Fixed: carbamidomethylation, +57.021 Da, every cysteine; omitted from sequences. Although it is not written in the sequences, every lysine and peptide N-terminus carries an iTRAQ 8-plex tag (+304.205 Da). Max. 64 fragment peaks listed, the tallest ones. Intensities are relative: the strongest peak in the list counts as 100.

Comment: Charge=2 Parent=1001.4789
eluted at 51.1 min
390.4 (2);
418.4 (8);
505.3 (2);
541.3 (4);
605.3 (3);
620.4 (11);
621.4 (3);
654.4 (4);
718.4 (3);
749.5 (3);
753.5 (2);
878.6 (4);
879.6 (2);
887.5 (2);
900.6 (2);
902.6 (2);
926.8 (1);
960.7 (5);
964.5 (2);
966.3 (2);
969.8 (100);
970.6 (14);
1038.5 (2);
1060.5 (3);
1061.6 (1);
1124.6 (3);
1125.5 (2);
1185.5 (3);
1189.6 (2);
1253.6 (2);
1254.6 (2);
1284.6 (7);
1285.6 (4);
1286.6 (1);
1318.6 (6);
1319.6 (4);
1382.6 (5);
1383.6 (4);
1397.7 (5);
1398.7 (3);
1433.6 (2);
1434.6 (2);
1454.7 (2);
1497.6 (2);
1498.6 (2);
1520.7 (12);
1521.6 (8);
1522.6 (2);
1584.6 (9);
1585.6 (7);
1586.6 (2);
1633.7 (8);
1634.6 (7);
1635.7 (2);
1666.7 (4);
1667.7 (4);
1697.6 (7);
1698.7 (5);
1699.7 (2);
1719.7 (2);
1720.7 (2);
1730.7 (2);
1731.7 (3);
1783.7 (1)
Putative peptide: ISDEECFVLGM[+15.9949]EPR
Chance of being right: 99%
PTMs: oxidation on M11 | Molecular formula: C78[13C]7H136N21[15N]O29S2 | Precursor mass error: -2.9 ppm | Share of listed intensity explained: 30% | Cleavages seen: 11 of 13 | Protein: DNA-directed RNA polymerase subunit (Polr2a, D4A5A6) | Location: 228-241 | Neutral mass: 2000.943 Da
What each peak is: 605.3 y5, 718.4 y6, 964.5 y8, 1124.6 y9, 1253.6 y10, 1382.6 y11, 1584.6 y13, 418.4 b1, 505.3 b2, 620.4 b3, 878.6 b5, 1038.5 b6, 1185.5 b7, 1284.6 b8, 1397.7 b9, 1454.7 b10, 1730.7 b12, 621.4 b3 iso1, 879.6 b5 iso1, 1125.5 y9 iso1, 1254.6 y10 iso1, 1285.6 b8 iso1, 1383.6 y11 iso1, 1398.7 b9 iso1, 1585.6 y13 iso1, 1731.7 b12 iso1

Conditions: The sample derives from Rattus rattus. Experimental condition: material: INS-1E insulinoma cells; strain: INS-1E. Peptides were produced with trypsin as the protease. Instrument = LTQ Orbitrap Velos; fragmentation = CID. Expect fragment mass errors of up to 0.5 m/z.